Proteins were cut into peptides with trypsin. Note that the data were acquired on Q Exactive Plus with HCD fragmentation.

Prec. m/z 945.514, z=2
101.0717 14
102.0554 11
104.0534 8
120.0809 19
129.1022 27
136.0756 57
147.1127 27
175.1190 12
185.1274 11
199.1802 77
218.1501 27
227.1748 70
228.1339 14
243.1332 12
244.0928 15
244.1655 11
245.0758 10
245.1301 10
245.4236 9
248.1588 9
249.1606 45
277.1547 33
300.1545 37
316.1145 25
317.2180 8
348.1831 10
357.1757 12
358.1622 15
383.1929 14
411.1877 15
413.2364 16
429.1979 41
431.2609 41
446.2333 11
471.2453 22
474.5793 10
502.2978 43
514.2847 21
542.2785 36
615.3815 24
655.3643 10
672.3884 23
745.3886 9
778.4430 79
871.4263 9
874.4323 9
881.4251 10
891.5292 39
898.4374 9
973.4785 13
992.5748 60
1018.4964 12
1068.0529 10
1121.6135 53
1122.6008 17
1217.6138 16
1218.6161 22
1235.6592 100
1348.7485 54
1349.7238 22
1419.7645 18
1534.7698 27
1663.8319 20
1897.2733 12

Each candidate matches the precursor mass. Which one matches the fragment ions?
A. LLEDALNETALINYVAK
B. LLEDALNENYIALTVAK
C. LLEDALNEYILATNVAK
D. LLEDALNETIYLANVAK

The answer is D, LLEDALNETIYLANVAK.

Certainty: 0.99
Explained peaks: y11 1235.66; y7 778.44; a2 199.18; b2 227.17; y9 992.57; imm(Y) 136.08; y12 1348.75; y10 1121.61; internal IY-28 249.16; y5 502.30; internal LEDA 429.20; y4 431.26; y8 891.53; internal DAL 300.15; b5 542.28; internal IY 277.15; y2 218.15; y1-18 129.10; y1 147.11; internal EDA 316.11; y6 615.38; b4 471.25; a5 514.28; y15 1663.83; y13 1419.76; internal NE 244.09; internal LED 358.16; internal LN 228.13; internal LNE 357.18; internal LE 243.13; imm(E) 102.06; internal AL 185.13; internal ED 245.08; b6 655.36; b8-17 881.43; y3 317.22